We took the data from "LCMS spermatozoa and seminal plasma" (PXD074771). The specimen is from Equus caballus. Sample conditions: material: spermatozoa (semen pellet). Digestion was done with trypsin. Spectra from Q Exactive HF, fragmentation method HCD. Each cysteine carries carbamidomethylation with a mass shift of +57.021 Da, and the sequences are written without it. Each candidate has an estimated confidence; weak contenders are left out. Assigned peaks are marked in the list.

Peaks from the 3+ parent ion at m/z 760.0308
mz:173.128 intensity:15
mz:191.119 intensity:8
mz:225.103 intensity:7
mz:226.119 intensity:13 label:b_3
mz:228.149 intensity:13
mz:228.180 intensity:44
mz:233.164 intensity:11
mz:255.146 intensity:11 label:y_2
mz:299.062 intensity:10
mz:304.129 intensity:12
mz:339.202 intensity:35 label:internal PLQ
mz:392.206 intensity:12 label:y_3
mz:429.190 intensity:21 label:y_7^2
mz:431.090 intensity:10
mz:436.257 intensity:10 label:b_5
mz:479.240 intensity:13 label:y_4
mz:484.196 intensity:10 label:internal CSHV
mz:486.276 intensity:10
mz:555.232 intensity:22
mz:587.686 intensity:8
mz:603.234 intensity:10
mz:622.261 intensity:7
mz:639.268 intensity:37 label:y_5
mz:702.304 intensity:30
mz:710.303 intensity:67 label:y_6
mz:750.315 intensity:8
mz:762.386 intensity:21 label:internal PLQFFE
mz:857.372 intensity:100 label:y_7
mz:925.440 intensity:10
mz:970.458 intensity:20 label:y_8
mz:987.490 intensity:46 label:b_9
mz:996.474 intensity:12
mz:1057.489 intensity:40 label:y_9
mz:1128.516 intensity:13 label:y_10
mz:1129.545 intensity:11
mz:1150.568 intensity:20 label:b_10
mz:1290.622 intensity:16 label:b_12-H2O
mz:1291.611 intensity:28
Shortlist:
1. GPAPLQFFEYASIFACSHVH (99%)
Mods: only the fixed ones
Chemical formula: C107H148N26O28S
Calculated monoisotopic mass: 2277.0677 Da
Precursor mass error: +1.3 ppm
Backbone bonds with an ion: 12 of 19
Protein: Metalloproteinase inhibitor 2 (A0A3Q2H3B8)
Protein positions: 69-88
Observed mass: 2277.071 Da
Peptide ends: one end was not made by the enzyme
Residues whose order the peaks leave open: G1-A3, P4-L5, Q6-E9, V19-H20